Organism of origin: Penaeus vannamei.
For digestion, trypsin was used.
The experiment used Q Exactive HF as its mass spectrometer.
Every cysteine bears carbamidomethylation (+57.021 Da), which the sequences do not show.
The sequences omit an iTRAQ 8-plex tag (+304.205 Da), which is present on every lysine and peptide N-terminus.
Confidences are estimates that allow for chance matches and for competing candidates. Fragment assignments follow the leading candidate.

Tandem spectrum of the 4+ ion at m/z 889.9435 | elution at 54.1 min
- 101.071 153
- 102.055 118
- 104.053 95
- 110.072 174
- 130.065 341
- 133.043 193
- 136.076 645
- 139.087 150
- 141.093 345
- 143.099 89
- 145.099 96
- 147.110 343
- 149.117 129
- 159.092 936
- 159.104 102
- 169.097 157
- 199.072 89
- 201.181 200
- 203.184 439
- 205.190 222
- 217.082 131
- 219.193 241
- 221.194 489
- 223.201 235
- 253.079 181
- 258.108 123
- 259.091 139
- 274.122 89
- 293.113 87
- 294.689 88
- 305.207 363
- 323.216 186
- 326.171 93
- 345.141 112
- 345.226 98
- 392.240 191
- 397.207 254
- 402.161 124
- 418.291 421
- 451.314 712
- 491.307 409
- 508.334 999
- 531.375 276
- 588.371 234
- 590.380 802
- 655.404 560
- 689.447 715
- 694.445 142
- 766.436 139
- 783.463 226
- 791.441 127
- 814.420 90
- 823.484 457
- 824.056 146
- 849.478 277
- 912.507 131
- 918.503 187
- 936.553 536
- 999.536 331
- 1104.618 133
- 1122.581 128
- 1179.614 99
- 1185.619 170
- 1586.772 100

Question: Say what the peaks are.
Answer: 508.334 y2, 159.092 imm W, 590.380 b3, 689.447 b4, 451.314 y1, 136.076 imm Y, 655.404 y3, 491.307 b2, 999.536 y6, 849.478 b5, 783.463 y4, 133.043 imm C(cam), 392.240 b1, 918.503 b6-H2O, 1185.619 y7, 101.071 imm Q, 259.091 internal-EE, 766.436 y4-NH3, 217.082 internal-SE, 912.507 y5, 1122.581 b7, 402.161 internal-GSQE, 258.108 internal-QE, 102.055 imm E, 345.141 internal-SQE, 1586.772 y11, 1179.614 b8, 199.072 internal-SE-H2O, 293.113 internal-EY

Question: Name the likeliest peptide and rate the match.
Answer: SVVVCSWGSEEYGLIGSQEWSEQFGK (secure)

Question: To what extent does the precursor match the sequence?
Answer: Taking 889.9433 as the calculated m/z, the error equals +0.2 ppm.